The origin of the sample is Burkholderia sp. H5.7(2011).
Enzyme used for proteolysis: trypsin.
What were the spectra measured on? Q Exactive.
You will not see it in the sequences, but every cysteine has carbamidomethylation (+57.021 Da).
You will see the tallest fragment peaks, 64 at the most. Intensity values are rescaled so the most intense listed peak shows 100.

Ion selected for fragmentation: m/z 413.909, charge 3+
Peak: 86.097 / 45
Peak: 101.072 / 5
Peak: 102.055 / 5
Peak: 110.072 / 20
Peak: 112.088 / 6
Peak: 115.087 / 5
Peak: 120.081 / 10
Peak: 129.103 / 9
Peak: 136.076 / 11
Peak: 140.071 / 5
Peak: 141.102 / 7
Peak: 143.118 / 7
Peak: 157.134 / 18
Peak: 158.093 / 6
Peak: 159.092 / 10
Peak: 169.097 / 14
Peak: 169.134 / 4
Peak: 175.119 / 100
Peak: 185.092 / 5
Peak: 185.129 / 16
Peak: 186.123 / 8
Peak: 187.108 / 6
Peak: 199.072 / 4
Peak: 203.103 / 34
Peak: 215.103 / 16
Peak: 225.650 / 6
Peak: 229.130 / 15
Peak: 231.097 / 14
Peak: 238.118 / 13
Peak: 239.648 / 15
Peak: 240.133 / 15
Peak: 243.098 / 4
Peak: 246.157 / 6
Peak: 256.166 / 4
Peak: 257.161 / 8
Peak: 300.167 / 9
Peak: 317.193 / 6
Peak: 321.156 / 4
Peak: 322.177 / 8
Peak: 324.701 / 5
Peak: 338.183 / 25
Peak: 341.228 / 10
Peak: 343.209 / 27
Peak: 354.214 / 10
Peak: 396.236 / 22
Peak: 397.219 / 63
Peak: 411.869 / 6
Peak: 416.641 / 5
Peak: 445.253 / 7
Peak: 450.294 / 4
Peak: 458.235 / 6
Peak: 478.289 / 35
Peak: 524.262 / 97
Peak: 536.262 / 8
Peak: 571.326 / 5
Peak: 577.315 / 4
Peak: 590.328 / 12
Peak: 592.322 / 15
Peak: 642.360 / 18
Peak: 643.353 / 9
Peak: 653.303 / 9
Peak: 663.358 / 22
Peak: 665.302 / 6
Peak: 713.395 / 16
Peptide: RIAHVAFQAAR - near certain
Chemical formula: C55H90N20O13; Explained intensity: 36%; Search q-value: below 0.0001; Observed mass: 1238.705 Da; Residues whose order the peaks leave open: R1-A3
Fragment matches: 175.119 -> y1+ | 246.157 -> y2+ | 317.193 -> y3+ | 445.253 -> y4+ | 592.322 -> y5+ | 663.358 -> y6+ | 341.228 -> b3+ | 478.289 -> b4+ | 239.648 -> b4++ | 324.701 -> b6++ | 158.093 -> y1-NH3+ | 229.130 -> y2-NH3+ | 300.167 -> y3-NH3+ | 450.294 -> a4+ | 86.097 -> immonium L/I | 101.072 -> immonium Q | 110.072 -> immonium H | 112.088 -> immonium R-NH3 | 120.081 -> immonium F